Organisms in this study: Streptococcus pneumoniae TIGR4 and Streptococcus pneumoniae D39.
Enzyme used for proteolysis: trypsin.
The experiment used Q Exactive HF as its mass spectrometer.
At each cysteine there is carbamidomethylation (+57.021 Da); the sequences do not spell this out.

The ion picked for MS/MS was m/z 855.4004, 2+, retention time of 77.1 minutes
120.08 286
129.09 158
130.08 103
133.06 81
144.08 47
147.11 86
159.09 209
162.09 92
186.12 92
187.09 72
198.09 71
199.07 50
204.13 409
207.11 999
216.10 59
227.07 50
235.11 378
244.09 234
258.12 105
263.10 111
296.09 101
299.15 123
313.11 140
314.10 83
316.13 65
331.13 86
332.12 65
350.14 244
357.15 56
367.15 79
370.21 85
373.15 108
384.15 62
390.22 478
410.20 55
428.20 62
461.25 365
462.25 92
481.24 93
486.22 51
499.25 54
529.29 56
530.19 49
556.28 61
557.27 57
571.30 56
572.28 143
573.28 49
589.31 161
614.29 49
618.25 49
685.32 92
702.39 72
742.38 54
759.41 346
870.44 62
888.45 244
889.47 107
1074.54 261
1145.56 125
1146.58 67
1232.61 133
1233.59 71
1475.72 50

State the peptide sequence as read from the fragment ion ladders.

A neutral mass of 1708.786 Da follows from the precursor at m/z 855.4004 with charge 2+.

In the y series, reading runs from the C-terminus and begins at water plus a proton (19.018):
y1 147.11: +128.09 = K
y2 204.13: +57.02 = G
y3 390.22: +186.09 = W
y4 461.25: +71.03 = A
y5 589.31: +128.06 = Q
y6 702.39: +113.08 = L/I
y7 759.41: +57.02 = G
y8 888.45: +129.04 = E
y9 1074.54: +186.09 = W
y11 1232.61: +158.07 = a gap that fits A + S, or G + T (order open)
MH+ - last y ion: 477.18 = an unresolved gap

b ions read from the N-terminal end; the starting point is a proton (1.007):
b2 235.11: +234.10 = a gap that fits A + Y, or F + S, or H + P (order open)
b3 350.14: +115.03 = D

Given the precursor mass, the b ion at 350.14 and the y ion at 1232.61 break bonds that are 128.05 apart: Q

The steps fix [234.10 Da]DQ[158.07 Da]WEGLQAWGK, where a mass stands for residues that they leave open. L is written for L/I.

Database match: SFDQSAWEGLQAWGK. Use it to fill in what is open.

234.10 Da is SF, whose residues add up to 234.100.
158.07 Da is SA, whose residues add up to 158.069.
Total: 1708.785 Da calculated, 1708.786 Da from the precursor.

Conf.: 99%
Assigned peaks:
120.08 → imm. F
147.11 → y1
159.09 → imm. W
186.12 → y2-H2O
198.09 → QS-H2O internal
204.13 → y2
207.11 → a2
216.10 → QS internal
235.11 → b2
244.09 → DQ internal
258.12 → AW internal
263.10 → FD internal
316.13 → WE internal
331.13 → DQS internal
332.12 → b3-H2O
350.14 → b3
370.21 → GLQA internal
390.22 → y3
461.25 → y4
572.28 → y5-NH3
589.31 → y5
618.25 → b6-H2O
702.39 → y6
742.38 → y7-NH3
759.41 → y7
870.44 → y8-H2O
888.45 → y8
1074.54 → y9
1145.56 → y10
1232.61 → y11
1475.72 → y13